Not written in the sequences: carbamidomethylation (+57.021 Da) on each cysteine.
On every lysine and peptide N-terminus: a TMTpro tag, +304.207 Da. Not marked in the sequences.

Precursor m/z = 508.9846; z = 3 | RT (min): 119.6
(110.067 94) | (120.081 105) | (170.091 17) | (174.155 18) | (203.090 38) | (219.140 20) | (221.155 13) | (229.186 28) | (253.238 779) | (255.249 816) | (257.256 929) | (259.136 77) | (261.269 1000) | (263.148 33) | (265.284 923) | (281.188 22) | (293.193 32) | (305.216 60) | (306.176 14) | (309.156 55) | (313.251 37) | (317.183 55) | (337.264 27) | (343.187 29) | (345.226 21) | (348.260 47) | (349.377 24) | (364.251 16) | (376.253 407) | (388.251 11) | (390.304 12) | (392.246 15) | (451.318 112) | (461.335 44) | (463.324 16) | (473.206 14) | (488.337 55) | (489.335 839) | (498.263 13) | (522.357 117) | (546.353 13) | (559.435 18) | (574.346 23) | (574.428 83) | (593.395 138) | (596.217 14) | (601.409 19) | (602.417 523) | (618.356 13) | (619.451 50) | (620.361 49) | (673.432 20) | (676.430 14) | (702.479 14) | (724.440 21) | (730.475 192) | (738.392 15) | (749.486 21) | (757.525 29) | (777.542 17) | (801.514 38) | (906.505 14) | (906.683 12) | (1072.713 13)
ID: ALLQAMAAK
Match confidence: confident, 99%
Calculated mass: 1523.9355 Da; Precursor mass error: -2.3 ppm; Matched intensity: 32%; Cleavages seen: 8 of 8; Taxon: Cricetulus griseus; Neutral mass: 1523.932 Da
Fragment assignments:
305.216  tag ion
348.260  a1
376.253  b1
451.318  y1
461.335  a2
489.335  b2
522.357  y2
574.428  a3
593.395  y3
602.417  b3
702.479  a4
724.440  y4
730.475  b4
801.514  b5
906.505  y6-NH3

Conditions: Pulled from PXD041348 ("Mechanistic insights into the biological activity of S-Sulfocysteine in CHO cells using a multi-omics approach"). Source species: Cricetulus griseus. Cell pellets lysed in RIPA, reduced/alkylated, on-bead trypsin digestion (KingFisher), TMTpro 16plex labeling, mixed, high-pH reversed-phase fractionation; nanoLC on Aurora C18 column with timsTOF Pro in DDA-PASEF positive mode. The peptides come from proteins digested with trypsin. MS used: timsTOF Pro.